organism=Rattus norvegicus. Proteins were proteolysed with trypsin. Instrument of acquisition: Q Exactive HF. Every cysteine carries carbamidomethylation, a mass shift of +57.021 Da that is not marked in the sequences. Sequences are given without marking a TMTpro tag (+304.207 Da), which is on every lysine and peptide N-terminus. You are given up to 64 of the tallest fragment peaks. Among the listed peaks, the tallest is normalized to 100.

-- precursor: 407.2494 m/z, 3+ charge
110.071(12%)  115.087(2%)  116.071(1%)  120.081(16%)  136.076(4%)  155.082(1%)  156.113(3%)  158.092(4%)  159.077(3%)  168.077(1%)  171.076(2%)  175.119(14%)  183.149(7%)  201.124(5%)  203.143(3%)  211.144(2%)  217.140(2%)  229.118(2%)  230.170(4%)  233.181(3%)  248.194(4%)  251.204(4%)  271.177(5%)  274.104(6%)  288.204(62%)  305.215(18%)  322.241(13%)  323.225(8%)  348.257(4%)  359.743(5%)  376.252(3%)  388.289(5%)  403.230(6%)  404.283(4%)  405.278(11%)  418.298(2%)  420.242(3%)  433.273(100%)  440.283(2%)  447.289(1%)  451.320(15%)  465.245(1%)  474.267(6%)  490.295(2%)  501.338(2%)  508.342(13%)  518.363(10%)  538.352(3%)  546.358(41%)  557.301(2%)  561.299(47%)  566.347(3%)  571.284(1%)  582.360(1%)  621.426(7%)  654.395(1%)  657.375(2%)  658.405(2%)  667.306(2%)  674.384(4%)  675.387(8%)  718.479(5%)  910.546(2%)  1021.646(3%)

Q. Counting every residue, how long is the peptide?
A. It contains 8 residues.

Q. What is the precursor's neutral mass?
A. (m/z − 1.00728) × 3 = 1218.726 Da.

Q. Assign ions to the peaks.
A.
mz,ion
175.119,y1 +R
288.204,y2 +L
403.230,y3 +D
474.267,y4 +A
561.299,y5 +S
674.384,y6 +L
433.273,b1 +Q
546.358,b2 +I
158.092,y1-NH3
271.177,y2-NH3
405.278,a1
518.363,a2
159.077,internal-SA
201.124,internal-LS
229.118,internal-DL
274.104,internal-SAD
305.215,whole tag

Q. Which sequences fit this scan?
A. QILSADLR (firm)

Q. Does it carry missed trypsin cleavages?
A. None.